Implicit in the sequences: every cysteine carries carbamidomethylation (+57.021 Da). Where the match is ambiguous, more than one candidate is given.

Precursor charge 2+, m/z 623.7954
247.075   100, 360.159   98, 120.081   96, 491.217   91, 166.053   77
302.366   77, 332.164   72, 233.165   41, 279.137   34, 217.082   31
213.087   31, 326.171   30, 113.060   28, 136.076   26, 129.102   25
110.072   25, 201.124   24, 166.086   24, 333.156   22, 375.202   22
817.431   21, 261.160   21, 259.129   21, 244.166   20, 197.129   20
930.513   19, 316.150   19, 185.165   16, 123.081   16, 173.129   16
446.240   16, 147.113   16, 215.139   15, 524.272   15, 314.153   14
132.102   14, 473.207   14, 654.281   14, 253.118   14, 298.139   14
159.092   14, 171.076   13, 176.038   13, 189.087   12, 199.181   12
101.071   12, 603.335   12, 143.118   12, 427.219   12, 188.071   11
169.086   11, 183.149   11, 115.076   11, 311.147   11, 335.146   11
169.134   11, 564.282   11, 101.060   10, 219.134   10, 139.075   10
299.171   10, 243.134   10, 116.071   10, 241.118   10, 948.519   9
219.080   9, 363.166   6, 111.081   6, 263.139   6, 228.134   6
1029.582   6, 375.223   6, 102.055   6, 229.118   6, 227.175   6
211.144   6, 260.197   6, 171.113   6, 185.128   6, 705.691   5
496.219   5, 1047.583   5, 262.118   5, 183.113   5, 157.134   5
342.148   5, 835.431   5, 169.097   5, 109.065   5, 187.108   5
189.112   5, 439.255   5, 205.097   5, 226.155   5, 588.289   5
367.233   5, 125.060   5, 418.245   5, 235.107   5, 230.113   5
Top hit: FINAFYPDLM(+15.99)
How sure: 99%
Mods: oxidation on M10
Molecular formula: C60H83N11O16S
Calculated monoisotopic mass: 1245.5740 Da
Precursor error: +1.8 ppm
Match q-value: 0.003
From protein: Aldehyde dehydrogenase (JBJ86_01755, A0AAN5SZN5)
Protein positions: 266-275
Taxon: Legionella pneumophila
Neutral mass: 1245.576 Da
Fragment assignments: 102.055 y1-CH4SO; 120.081 imm F; 136.076 imm Y; 166.053 y1; 215.139 y2-CH4SO; 233.165 a2; 261.160 b2; 279.137 y2; 299.171 internal INA; 326.171 internal PDL; 333.156 internal NAF; 375.202 b3; 418.245 a4; 427.219 y4-CH4SO; 446.240 b4; 473.207 y4-H2O; 491.217 y4; 496.219 internal NAFY; 654.281 y5

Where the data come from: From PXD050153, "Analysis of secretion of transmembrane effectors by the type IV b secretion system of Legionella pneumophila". The sample was sourced from Legionella pneumophila. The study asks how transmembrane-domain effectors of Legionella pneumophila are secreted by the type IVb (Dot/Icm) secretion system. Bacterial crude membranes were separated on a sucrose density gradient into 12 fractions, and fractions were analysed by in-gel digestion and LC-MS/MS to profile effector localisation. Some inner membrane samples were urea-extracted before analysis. Digestion: trypsin. Acquired on Q Exactive with HCD.